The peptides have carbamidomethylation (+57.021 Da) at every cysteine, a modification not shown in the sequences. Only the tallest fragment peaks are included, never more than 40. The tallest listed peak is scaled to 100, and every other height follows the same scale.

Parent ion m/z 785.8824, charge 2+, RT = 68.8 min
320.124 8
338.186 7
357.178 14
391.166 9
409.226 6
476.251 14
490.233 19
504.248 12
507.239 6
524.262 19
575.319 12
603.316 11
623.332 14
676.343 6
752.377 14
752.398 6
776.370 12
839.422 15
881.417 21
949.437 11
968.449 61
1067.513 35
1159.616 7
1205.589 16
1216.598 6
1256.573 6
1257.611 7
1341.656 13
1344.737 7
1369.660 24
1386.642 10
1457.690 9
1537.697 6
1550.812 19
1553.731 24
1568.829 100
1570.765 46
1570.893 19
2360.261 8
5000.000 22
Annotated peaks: 338.186 = y2 +YR; 524.262 = y3 +W; 623.332 = y4 +V; 752.377 = y5 +E; 881.417 = y6 +E; 968.449 = y7 +S; 1067.513 = y8 +V; 1386.642 = y11 +GDF; 1457.690 = y12 +A; 357.178 = b4; 504.248 = b5 +F; 603.316 = b6 +V; 507.239 = y3-NH3; 476.251 = a5; 575.319 = a6; 1570.765 = precursor; 320.124 = internal GDF
Sequences that fit:
1) IAGDFVSEEVWYR (99%)
Formula: C73H103N17O22
Precursor error: +2.5 ppm

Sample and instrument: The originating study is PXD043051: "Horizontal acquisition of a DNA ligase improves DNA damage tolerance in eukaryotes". The origin of the sample is Adineta vaga. Experimental condition: material: whole animal soluble protein extract. Enzyme: trypsin. Measurements were performed with timsTOF Pro as the instrument.